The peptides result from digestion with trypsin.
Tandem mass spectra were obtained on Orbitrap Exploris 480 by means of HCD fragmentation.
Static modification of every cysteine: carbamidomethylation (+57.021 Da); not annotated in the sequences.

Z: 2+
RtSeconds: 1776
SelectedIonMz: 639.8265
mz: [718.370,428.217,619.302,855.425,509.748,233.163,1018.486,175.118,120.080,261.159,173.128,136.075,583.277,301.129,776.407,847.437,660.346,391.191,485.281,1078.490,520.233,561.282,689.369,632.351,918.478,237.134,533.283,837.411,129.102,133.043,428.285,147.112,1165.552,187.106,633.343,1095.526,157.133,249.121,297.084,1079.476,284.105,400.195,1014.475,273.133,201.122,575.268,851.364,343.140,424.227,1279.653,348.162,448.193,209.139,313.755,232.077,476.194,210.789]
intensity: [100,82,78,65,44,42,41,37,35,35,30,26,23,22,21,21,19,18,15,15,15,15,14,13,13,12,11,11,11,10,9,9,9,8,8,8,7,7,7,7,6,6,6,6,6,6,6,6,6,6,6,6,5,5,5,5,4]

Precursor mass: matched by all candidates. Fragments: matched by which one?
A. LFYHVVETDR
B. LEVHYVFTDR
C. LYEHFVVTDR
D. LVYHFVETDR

A: LFYHVVETDR. The matched b and y ions number 15 for A, 4 for B, 4 for C and 7 for D.

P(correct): 99%
Marked peaks:
175.12 y1
391.19 y3
520.23 y4
619.30 y5
718.37 y6
855.43 y7
428.22 y7++
1018.49 y8
509.75 y8++
1165.55 y9
583.28 y9++
261.16 b2
424.23 b3
561.28 b4
660.35 b5
837.41 y7-H2O
233.16 a2
533.28 a4
632.35 a5
209.14 internal-HV-CO
237.13 internal-HV
273.13 internal-YH-CO
301.13 internal-YH
400.20 internal-YHV
448.19 internal-FYH
120.08 imm(F)
136.08 imm(Y)